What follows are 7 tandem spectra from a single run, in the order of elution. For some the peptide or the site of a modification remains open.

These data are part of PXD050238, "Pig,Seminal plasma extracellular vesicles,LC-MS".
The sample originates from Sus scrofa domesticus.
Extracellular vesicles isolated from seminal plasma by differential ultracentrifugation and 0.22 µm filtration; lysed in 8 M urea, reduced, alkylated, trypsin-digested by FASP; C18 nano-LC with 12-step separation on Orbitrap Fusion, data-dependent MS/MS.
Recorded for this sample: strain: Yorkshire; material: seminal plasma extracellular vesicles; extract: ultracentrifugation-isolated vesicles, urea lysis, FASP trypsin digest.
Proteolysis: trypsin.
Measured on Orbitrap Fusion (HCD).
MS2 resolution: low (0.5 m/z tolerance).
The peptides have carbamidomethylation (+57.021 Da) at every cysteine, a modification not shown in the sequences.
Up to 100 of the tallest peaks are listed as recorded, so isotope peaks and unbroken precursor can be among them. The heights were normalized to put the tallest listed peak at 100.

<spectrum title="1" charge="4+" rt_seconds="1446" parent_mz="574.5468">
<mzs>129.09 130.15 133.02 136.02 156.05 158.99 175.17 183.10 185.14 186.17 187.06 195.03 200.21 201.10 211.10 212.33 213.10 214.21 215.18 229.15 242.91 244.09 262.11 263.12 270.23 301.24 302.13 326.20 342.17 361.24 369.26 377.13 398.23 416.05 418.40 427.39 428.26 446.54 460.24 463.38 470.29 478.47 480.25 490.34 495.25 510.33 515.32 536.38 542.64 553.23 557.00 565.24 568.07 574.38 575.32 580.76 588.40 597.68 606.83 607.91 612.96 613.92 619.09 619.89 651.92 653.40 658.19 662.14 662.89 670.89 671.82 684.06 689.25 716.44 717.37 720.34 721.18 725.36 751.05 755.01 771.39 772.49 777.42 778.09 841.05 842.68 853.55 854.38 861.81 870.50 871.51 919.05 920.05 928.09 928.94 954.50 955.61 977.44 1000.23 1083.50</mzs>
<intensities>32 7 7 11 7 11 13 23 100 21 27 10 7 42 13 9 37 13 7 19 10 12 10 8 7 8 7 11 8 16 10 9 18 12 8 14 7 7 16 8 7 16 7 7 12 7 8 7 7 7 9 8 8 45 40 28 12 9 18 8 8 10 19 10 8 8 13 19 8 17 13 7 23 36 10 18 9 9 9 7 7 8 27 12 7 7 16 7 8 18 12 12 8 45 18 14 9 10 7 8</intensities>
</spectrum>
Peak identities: 175.17 is y1 +R, 262.11 is y2 +S, 361.24 is y3 +V, 460.24 is y4 +V, 588.40 is y5 +Q, 716.44 is y6 +Q, 853.55 is y7 +H, 427.39 is y7(2+), 954.50 is y8 +T, 1083.50 is y9 +E, 670.89 is y11(2+) +EK, 720.34 is y12(2+) +V, 777.42 is y13(2+) +N, 870.50 is y15(2+) +GE, 928.09 is y16(2+) +N(deam), 977.44 is y17(2+) +V, 213.10 is b2 +LV, 342.17 is b3 +E, 244.09 is y2-H2O, 725.36 is b7-NH3, 185.14 is a2, 717.37 is y6 M+1
Assignment: LVEVN(deam)GENVEKETHQQVVSR - highly likely
Monoisotopic mass: 2294.1503 Da

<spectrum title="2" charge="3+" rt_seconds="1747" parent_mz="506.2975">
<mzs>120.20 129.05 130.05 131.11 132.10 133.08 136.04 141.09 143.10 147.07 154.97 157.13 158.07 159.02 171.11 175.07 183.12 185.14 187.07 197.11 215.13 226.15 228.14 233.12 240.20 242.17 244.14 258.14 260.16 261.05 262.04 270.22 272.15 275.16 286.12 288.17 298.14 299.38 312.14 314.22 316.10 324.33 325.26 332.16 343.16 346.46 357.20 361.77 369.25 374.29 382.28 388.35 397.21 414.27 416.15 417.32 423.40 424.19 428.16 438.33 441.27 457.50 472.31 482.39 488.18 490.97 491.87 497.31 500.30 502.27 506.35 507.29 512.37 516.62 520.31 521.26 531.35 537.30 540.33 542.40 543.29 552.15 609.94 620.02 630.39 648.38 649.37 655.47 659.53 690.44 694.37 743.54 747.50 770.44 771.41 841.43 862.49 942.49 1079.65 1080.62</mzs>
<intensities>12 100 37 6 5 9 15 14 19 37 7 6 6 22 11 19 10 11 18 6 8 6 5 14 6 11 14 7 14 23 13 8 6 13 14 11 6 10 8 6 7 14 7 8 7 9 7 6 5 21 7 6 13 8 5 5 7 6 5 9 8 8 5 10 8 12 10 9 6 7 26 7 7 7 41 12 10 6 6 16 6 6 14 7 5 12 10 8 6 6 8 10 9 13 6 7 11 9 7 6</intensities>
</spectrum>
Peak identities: 147.07 is y1 +K, 260.16 is y2 +I, 520.31 is y4 +PY, 648.38 is y5 +K, 747.50 is y6 +V, 374.29 is y6(2+), 862.49 is y7 +N(deam), 488.18 is y8(2+) +L, 609.94 is y11(2+) +DAG, 659.53 is y12(2+) +V, 414.27 is b4, 542.40 is b6 +AG, 655.47 is b7 +L, 770.44 is b8 +N(deam), 129.05 is y1-H2O, 242.17 is y2-H2O, 502.27 is y4-H2O, 630.39 is y5-H2O, 183.12 is b2-NH3, 397.21 is b4-NH3, 136.04 is imm Y, 521.26 is y4 M+1, 543.29 is b6 M+1, 771.41 is b8 M+1
Assignment: KAVDAGLN(deam)VKPYIK - almost certain
Monoisotopic mass: 1515.8661 Da

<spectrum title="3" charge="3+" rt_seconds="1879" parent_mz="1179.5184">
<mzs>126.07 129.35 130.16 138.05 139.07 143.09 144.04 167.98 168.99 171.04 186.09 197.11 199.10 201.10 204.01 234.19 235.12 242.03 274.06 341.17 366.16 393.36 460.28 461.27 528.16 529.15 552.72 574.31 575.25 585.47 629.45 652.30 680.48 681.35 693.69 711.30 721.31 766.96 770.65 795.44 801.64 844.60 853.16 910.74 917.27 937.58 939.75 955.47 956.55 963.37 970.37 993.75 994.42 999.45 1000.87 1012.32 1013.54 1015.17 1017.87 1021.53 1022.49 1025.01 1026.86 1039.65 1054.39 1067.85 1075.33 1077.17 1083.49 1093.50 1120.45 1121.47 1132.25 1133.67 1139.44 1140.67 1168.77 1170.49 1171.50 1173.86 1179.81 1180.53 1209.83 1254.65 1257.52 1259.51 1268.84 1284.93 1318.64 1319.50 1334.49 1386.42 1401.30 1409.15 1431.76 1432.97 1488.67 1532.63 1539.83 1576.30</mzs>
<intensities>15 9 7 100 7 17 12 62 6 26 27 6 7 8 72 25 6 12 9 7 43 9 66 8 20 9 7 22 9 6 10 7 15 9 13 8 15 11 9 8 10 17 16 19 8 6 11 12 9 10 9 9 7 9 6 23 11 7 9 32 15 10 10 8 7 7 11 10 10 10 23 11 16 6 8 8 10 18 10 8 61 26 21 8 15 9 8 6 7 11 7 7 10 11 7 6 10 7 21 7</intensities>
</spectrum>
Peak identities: 234.19 is y2 +SK, 460.28 is y4 +PE, 574.31 is y5 +N, 721.31 is y6 +F, 955.47 is y8 +PH, 1012.32 is y9 +G, 1083.49 is y10 +A, 1170.49 is y11 +S, 1431.76 is y13 +CT, 1488.67 is y14 +G, 917.27 is y17(2+) +N(deam)TQ, 171.04 is b2 +GL, 242.03 is b3 +A, 680.48 is b7, 1021.53 is b10 +GFH, 1120.45 is b11 +V, 1257.52 is b12 +H, 629.45 is b12(2+), 1532.63 is b14 +QF, 766.96 is b14(2+), 795.44 is b15(2+) +G, 853.16 is b16(2+) +D, 910.74 is b17(2+) +N(deam), 1025.01 is b19(2+) +TQ, 1133.67 is b21(2+) +GC, 937.58 is y8-H2O, 143.09 is a2, 652.30 is a7, 461.27 is y4 M+1, 575.25 is y5 M+1, 681.35 is b7 M+1, 956.55 is y8 M+1, 1022.49 is b10 M+1, 1121.47 is b11 M+1, 1171.50 is y11 M+1
Assignment: GLAEGDHGFHVHQFGDN(deam)TQGCTSAGPHFNPESK - highly likely; GLAEGDHGFHVHQFGDNTQ(deam)GCTSAGPHFNPESK - less likely
The site of the modification is ambiguous.
Monoisotopic mass: 3535.5236 Da

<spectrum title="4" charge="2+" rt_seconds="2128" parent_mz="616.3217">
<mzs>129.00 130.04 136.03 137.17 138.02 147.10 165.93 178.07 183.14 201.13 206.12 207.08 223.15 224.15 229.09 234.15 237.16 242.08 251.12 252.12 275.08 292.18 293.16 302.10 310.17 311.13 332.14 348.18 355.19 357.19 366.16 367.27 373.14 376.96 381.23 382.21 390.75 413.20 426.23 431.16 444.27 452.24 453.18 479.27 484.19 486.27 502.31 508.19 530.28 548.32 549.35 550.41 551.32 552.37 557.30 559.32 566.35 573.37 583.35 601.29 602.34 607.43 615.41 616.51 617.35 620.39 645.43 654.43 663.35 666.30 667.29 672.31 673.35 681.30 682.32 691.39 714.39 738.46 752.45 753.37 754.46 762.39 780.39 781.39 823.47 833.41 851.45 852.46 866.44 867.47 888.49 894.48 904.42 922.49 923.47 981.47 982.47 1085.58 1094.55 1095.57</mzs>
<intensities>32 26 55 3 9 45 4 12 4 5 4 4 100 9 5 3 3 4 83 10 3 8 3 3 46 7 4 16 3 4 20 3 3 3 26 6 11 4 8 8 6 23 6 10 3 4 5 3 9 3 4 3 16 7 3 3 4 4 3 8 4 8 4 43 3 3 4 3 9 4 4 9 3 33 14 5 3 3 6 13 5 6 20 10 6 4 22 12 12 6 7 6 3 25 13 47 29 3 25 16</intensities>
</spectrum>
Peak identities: 147.10 is y1 +K, 310.17 is y2 +Y, 381.23 is y3 +A, 452.24 is y4 +A, 551.32 is y5 +V, 666.30 is y6 +N(deam), 753.37 is y7 +S, 866.44 is y8 +L, 981.47 is y9 +D, 1094.55 is y10 +L, 251.12 is b2 +HL, 366.16 is b3 +D, 479.27 is b4 +L, 566.35 is b5 +S, 681.30 is b6 +N(deam), 780.39 is b7 +V, 390.75 is b7(2+), 851.45 is b8 +A, 426.23 is b8(2+), 922.49 is b9 +A, 1085.58 is b10 +Y, 129.00 is y1-H2O, 292.18 is y2-H2O, 348.18 is b3-H2O, 548.32 is b5-H2O, 663.35 is b6-H2O, 762.39 is b7-H2O, 833.41 is b8-H2O, 904.42 is b9-H2O, 223.15 is a2, 894.48 is a9, 136.03 is imm Y, 367.27 is b3 M+1, 382.21 is y3 M+1, 453.18 is y4 M+1, 552.37 is y5 M+1, 682.32 is b6 M+1, 754.46 is y7 M+1, 781.39 is b7 M+1, 852.46 is b8 M+1, 867.47 is y8 M+1, 923.47 is b9 M+1, 982.47 is y9 M+1, 1095.57 is y10 M+1
Assignment: HLDLSN(deam)VAAYK - almost certain
Monoisotopic mass: 1230.6245 Da

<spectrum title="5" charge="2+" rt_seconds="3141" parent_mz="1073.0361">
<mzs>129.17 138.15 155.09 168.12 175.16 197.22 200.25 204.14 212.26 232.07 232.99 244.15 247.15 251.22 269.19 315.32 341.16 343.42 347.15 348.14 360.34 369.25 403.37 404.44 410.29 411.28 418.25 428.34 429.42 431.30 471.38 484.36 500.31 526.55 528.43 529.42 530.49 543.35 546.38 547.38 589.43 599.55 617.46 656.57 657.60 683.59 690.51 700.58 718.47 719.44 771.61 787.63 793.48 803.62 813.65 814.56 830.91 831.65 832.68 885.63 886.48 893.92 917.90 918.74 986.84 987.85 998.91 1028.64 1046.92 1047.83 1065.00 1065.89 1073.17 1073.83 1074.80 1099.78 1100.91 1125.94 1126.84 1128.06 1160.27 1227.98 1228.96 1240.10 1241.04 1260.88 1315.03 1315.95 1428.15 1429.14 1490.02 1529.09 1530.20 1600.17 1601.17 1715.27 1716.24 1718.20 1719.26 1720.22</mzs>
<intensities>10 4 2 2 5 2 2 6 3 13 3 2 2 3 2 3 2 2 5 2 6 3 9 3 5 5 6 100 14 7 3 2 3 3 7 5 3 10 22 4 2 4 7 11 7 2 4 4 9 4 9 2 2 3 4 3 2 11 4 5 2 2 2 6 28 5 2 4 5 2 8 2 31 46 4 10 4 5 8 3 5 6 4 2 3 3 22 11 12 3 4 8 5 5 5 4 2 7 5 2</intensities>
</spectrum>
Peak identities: 175.16 is y1 +R, 232.07 is y2 +G, 428.34 is y4 +PV, 543.35 is y5 +D, 656.57 is y6 +I, 771.61 is y7 +N(deam), 885.63 is y8 +N, 986.84 is y9 +T, 1099.78 is y10 +I, 1315.03 is y12 +SQ, 1428.15 is y13 +L, 1529.09 is y14 +T, 1600.17 is y15 +A, 200.25 is b2 +KA, 360.34 is b3 +C, 431.30 is b4 +A, 546.38 is b5 +D, 617.46 is b6 +A, 718.47 is b7 +T, 831.65 is b8 +L, 918.74 is b9 +S, 1260.88 is b12 +QIT, 1490.02 is b14 +NN(deam), 343.42 is b3-NH3, 528.43 is b5-H2O, 599.55 is b6-H2O, 700.58 is b7-H2O, 813.65 is b8-H2O, 1028.64 is b10-H2O, 403.37 is a4, 589.43 is a6, 690.51 is a7, 803.62 is a8, 429.42 is y4 M+1, 547.38 is b5 M+1, 719.44 is b7 M+1, 832.68 is b8 M+1, 886.48 is y8 M+1, 987.85 is y9 M+1, 1100.91 is y10 M+1, 1315.95 is y12 M+1, 1429.14 is y13 M+1, 1530.20 is y14 M+1, 1601.17 is y15 M+1
Assignment: KACADATLSQITNN(deam)IDPVGR - highly likely
Monoisotopic mass: 2144.0532 Da

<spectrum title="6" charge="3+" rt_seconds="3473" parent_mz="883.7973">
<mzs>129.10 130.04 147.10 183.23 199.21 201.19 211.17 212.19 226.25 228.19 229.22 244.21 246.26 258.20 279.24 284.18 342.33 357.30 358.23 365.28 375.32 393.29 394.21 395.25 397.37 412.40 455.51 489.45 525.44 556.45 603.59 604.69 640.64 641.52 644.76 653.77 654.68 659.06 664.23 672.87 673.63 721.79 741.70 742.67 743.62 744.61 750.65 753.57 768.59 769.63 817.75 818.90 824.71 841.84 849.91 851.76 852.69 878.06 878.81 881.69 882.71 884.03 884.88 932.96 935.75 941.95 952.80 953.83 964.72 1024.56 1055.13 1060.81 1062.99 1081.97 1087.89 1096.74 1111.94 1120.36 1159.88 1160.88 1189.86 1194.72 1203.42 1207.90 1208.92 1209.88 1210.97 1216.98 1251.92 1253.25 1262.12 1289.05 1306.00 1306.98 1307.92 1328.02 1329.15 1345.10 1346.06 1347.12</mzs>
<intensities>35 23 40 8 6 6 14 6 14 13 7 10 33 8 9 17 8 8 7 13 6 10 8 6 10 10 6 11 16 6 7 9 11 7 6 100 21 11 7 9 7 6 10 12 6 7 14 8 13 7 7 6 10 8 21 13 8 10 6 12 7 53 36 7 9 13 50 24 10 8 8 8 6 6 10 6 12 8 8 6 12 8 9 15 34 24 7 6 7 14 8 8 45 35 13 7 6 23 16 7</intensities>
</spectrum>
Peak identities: 147.10 is y1 +K, 246.26 is y2 +V, 375.32 is y3 +E, 489.45 is y4 +N, 603.59 is y5 +N, 750.65 is y6 +F, 851.76 is y7 +T, 964.72 is y8 +I, 1111.94 is y9 +F, 1208.92 is y10 +P, 1306.00 is y11 +P, 653.77 is y11(2+), 849.91 is y15(2+), 226.25 is b2 +KP, 412.40 is b4 +AD, 768.59 is b7 +LQ(deam)N, 881.69 is b8 +L, 952.80 is b9 +A, 1207.90 is b12 +PGT, 604.69 is b12(2+), 1345.10 is b13 +H, 721.79 is b14(2+) +P, 935.75 is b9-NH3, 1189.86 is b12-H2O, 664.23 is b13-H2O(2+), 525.44 is b5 or b10(2+), 941.95 is y17(2+) or b18-H2O(2+), 878.06 is p-H2O(3+), 769.63 is b7 M+1, 852.69 is y7 M+1, 882.71 is b8 M+1, 953.83 is b9 M+1, 1209.88 is y10 M+1, 1306.98 is y11 M+1, 1346.06 is b13 M+1
Assignment: KPADLQ(deam)NLAPGTHPPFITFNNEVK - about even; KPADLQN(deam)LAPGTHPPFITFNNEVK - about even
The site of the modification is ambiguous.

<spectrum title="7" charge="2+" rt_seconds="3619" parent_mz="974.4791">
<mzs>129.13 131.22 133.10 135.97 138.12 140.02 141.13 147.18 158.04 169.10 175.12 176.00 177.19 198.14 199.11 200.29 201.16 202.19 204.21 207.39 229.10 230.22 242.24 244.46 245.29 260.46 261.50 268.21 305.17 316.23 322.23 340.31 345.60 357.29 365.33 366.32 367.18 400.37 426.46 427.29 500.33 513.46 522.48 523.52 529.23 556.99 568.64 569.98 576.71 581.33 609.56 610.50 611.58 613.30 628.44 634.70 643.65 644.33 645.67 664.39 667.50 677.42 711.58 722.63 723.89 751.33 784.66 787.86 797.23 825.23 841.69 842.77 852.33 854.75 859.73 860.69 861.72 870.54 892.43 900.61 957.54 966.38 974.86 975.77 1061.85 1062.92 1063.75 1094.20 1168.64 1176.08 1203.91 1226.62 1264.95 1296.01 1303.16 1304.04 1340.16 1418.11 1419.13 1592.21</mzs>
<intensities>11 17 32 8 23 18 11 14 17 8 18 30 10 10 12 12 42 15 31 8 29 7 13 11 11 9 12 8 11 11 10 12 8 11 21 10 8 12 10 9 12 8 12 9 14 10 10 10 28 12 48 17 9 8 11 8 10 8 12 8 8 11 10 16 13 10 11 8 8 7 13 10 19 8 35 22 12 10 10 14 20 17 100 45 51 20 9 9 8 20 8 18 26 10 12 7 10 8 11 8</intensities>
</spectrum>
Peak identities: 175.12 is y1 +R, 322.23 is y2 +F, 522.48 is y4 +SL, 609.56 is y5 +S, 722.63 is y6 +I, 859.73 is y7 +H, 1061.85 is y9 +SN(deam), 1418.11 is y12 +DQL, 1592.21 is y14 +SS, 229.10 is b2 +DL, 357.29 is b3 +Q, 1226.62 is b11, 841.69 is y7-H2O, 340.31 is b3-NH3, 426.46 is b4-H2O, 513.46 is b5-H2O, 628.44 is b6-H2O, 870.54 is b8-NH3, 201.16 is a2, 610.50 is y5 M+1, 860.69 is y7 M+1, 1062.92 is y9 M+1
Assignment: DLQSSDQLSN(deam)HISSLFR - highly likely
Monoisotopic mass: 1946.9334 Da